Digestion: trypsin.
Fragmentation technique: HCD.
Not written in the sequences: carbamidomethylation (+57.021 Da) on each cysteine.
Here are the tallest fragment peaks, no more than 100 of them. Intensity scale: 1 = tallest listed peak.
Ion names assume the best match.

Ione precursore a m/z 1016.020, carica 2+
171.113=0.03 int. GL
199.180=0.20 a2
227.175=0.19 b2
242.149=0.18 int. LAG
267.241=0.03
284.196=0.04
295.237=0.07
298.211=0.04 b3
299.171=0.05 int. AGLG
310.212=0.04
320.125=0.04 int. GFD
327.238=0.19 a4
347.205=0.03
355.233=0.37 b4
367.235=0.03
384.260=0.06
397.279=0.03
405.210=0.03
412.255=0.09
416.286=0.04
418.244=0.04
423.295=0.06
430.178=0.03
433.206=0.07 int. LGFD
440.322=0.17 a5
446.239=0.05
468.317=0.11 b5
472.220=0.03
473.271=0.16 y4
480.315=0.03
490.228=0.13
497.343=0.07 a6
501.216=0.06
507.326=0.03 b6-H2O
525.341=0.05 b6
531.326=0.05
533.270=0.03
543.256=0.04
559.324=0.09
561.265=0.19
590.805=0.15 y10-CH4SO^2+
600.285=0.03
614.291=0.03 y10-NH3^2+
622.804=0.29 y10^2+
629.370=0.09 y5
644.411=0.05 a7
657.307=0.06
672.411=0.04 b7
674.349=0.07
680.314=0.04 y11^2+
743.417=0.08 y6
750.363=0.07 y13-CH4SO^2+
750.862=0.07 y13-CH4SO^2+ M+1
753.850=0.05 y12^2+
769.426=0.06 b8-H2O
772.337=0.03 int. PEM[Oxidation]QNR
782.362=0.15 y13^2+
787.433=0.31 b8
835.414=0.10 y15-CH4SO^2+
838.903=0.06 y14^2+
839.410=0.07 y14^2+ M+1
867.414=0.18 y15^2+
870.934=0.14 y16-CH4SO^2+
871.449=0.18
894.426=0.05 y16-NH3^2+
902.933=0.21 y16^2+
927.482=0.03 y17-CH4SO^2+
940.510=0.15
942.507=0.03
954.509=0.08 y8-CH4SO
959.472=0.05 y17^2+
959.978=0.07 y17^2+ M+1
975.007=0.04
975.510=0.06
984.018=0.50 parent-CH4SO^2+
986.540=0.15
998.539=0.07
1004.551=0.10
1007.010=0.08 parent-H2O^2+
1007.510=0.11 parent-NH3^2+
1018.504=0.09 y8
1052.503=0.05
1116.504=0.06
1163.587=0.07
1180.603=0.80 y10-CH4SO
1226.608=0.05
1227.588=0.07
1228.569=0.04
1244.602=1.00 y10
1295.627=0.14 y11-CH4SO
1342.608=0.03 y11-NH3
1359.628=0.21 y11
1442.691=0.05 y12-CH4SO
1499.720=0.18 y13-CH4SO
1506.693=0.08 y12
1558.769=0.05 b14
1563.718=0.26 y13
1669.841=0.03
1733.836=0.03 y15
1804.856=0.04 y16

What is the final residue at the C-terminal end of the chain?
Lysine (K)

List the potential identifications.
1) ILAGLGFDPEM[Oxidation]QNRPTQK [very strong, 99%]

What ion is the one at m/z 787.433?
Peak at m/z 787.433, assigned b8: the first 8 residues (ILAGLGFD), charge 1+.

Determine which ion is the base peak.
Assignment for m/z 1244.602: y10, i.e. the last 10 residues (PEMQNRPTQK), charge 1+.

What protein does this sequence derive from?
ATP-binding cassette sub-family F member 1 (ABCF1, Q8NE71), residues 434 to 451.